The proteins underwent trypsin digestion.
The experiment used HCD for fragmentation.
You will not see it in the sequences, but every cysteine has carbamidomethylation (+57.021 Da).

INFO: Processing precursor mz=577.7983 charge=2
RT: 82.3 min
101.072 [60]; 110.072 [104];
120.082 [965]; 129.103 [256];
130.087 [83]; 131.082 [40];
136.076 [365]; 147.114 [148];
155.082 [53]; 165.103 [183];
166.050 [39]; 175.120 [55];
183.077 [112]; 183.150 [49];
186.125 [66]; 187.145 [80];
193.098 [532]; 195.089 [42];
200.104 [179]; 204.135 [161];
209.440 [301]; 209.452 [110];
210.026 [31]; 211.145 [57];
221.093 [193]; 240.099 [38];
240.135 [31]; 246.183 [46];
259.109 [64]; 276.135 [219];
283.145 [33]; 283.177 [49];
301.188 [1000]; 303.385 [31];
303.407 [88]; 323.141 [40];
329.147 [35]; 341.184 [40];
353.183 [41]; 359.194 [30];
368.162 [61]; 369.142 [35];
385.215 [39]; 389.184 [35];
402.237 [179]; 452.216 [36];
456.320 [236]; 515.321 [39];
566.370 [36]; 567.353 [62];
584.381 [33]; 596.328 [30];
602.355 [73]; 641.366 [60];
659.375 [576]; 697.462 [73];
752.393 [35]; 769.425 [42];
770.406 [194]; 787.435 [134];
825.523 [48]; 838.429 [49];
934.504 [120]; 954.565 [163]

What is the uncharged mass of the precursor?
Take the m/z, subtract 1.00728, multiply what remains by 2, and you get 1153.582 Da.

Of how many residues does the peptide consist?
It has 11 residues.

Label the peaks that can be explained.
immonium Q at 101.072, immonium F at 120.082, y1-H2O at 129.103, y1-NH3 at 130.087, immonium Y at 136.076, y1 at 147.114, int. PG at 155.082, y2-H2O at 186.125, a2 at 193.098, y2 at 204.135, b2 at 221.093, int. FQ at 276.135, y3-H2O at 283.177, y3 at 301.188, int. GSLT at 359.194, b3 at 368.162, y4 at 402.237, y5 at 515.321, y6 at 602.355, y7-H2O at 641.366, y7 at 659.375, y8-H2O at 769.425, y8-NH3 at 770.406, y8 at 787.435, y9 at 934.504

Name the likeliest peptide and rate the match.
1. GYFQGSLTPGK 0.99

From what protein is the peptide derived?
RE03883p (Dmel\CG13321, Q7JZZ3), residues 107 to 117.

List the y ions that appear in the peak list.
y1, y2, y3, y4, y5, y6, y7, y8 and y9.

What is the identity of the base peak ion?
At m/z 301.188 the ion is y3, which denotes the last 3 residues (PGK), charge 1+.

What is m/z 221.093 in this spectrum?
mz=221.093; ion=b2; description=the first 2 residues (GY), charge 1+